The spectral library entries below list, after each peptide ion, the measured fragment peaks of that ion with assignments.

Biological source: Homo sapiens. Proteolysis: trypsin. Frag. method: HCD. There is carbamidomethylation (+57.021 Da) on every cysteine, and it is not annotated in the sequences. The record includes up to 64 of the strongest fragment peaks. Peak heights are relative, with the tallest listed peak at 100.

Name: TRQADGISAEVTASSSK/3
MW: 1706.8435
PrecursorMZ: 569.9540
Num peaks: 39
114.038 3
127.085 3
129.102 4 y(1)-H2O+
131.082 23 int SA-CO
143.118 6
147.113 5 y(1)+
155.082 5 int TA-H2O
159.060 3
159.076 25 int SA
173.092 6 int TA
201.086 7 int AE
201.123 6 int IS
234.145 7 y(2)+
265.985 5
288.117 8 int SAE
321.176 7 y(3)+
349.189 5
408.208 35 y(4)+
450.911 5
479.246 36 y(5)+
506.753 7
572.279 34 b(5)+
580.293 100 y(6)+
599.146 6
629.299 60 b(6)+
674.333 11
679.360 68 y(7)+
714.389 28 a(7)+
715.380 8
742.383 48 b(7)+
769.347 10
808.407 41 y(8)+
811.402 10 b(8)-H2O+
829.410 7 b(8)+
879.451 11
900.452 12 b(9)+
966.481 11 y(10)+
967.470 8
1029.494 11 b(10)+
Confidence: high, 99%